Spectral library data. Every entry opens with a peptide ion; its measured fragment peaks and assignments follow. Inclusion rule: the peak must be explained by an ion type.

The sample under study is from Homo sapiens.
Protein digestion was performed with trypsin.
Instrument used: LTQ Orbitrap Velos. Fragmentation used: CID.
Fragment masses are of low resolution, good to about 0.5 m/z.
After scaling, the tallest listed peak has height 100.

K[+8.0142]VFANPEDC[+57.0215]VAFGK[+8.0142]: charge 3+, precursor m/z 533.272
```
* 212.08(14) (y2)
* 359.27(25) (y3)
* 397.84(10) (b7++)
* 402.61(12) (y7++)
* 430.22(69) (y4)
* 431.16(13) (y4 M+1)
* 454.28(29) (b4)
* 551.21(90) (b5-NH3)
* 552.28(13) (b5-NH3 M+1)
* 568.23(59) (b5)
* 569.23(27) (b5 M+1)
* 620.40(26) (b11++)
* 689.24(28) (y6)
* 690.43(17) (y6 M+1)
* 794.36(14) (b7)
* 804.31(100) (y7)
* 805.28(30) (y7 M+1)
* 933.33(13) (y8)
```
Certainty: confident, 99%

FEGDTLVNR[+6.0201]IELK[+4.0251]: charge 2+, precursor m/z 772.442
```
* 264.30(16) (y2)
* 375.29(12) (y3-H2O)
* 532.21(20) (b5-H2O)
* 548.32(53) (y9++)
* 634.51(70) (y11++)
* 650.36(24) (y5-H2O)
* 744.31(52) (b7-H2O)
* 745.43(23) (b7-H2O M+1)
* 782.44(24) (y6)
* 881.57(68) (y7)
* 882.54(43) (y7 M+1)
* 994.59(38) (y8)
* 995.63(25) (y8 M+1)
* 1038.46(29) (b9)
* 1095.64(43) (y9)
* 1096.70(20) (y9 M+1)
* 1151.54(20) (b10)
* 1267.73(35) (y11)
* 1268.73(17) (y11 M+1)
* 1280.58(100) (b11)
* 1281.58(59) (b11 M+1)
* 1393.63(36) (b12)
* 1394.64(20) (b12 M+1)
```
Certainty: confident, 99%

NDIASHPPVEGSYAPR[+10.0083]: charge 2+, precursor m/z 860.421
```
* 484.24(2) (b5-NH3)
* 541.91(14) (y10++)
* 610.29(8) (a6 or y11++)
* 620.26(10) (b6-H2O)
* 638.27(6) (b6)
* 639.31(2) (b6 M+1)
* 660.36(9) (y6)
* 661.42(2) (y6 M+1)
* 745.72(10) (y14++)
* 789.41(4) (y7)
* 790.46(2) (y7 M+1)
* 814.48(5) (b8-H2O)
* 815.55(2) (b8-H2O M+1)
* 888.58(2) (y8)
* 889.47(2) (y8 M+1)
* 985.58(11) (y9)
* 986.51(6) (y9 M+1)
* 1060.48(2) (b10)
* 1064.56(3) (y10-H2O)
* 1082.53(100) (y10)
* 1083.52(44) (y10 M+1)
* 1219.65(3) (y11)
* 1220.61(2) (y11 M+1)
* 1306.64(2) (y12)
```
Certainty: confident, 99%